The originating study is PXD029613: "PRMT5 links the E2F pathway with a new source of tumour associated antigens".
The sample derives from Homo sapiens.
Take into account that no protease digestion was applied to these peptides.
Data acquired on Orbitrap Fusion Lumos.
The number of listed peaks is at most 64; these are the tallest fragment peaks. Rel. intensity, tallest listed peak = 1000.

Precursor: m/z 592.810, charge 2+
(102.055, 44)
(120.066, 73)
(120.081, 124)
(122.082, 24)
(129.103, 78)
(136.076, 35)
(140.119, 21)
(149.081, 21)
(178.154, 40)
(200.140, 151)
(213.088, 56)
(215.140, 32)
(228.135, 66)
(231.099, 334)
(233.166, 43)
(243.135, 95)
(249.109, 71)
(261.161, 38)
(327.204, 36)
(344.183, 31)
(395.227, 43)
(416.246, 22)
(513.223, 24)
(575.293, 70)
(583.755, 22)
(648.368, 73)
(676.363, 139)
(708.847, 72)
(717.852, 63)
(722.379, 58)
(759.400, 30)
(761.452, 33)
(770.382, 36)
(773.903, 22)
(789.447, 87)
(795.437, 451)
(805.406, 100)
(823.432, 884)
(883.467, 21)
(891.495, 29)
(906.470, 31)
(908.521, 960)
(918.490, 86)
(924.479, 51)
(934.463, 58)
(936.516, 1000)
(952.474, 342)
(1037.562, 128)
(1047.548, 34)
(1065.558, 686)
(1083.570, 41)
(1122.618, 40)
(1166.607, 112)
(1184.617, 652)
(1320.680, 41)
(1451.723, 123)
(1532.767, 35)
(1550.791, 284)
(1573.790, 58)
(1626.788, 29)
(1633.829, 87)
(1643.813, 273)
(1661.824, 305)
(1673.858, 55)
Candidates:
1) KRMPYFIET	high, 99%
PTMs: none | Calculated mass: 1183.6060 Da | Backbone bonds with an ion: 5 of 8 | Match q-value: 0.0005 | Species: Homo sapiens | Measured neutral mass: 1183.605 Da
Assignments:
102.06  y1-18
120.07  y1
120.08  imm. F
136.08  imm. Y
231.10  y2-18
249.11  y2
344.18  y3-18
416.25  b3
648.37  a5
676.36  b5
795.44  a6
823.43  b6
908.52  a7
936.52  b7
1037.56  a8
1047.55  b8-18
1065.56  b8
1184.62  prec